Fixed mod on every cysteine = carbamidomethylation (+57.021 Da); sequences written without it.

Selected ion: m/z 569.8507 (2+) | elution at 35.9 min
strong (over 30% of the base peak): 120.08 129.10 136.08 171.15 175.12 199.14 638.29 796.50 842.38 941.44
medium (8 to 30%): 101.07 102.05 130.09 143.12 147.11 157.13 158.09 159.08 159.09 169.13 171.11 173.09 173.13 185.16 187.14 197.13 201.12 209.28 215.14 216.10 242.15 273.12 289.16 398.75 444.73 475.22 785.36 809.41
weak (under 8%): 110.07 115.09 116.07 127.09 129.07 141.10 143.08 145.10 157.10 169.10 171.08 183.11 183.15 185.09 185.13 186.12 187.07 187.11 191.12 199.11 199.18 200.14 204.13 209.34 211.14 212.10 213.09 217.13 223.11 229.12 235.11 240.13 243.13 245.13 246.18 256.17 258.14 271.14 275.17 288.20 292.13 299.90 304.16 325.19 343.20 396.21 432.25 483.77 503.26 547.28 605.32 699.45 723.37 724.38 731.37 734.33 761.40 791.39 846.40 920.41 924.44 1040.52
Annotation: 175.12 (y1+); 288.20 (y2+); 699.45 (y6+); 796.50 (y7+); 398.75 (y7++); 171.11 (b2+); 242.15 (b3+); 343.20 (b4+); 158.09 (y1-NH3+); 325.19 (b4-H2O+); 143.12 (a2+); 101.07 (imm. Q)
Sequence: LGATPAQVIIR
ID confidence: 90%
Next best: nothing close
Formula: C51H91N15O14
Theoretical neutral mass: 1137.6870 Da
Bond coverage: 6 of 10
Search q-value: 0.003
Order not shown by the fragments: L1-G2, A6-I9

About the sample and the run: Proteins were proteolysed with trypsin. The peptides were measured on Q Exactive HF.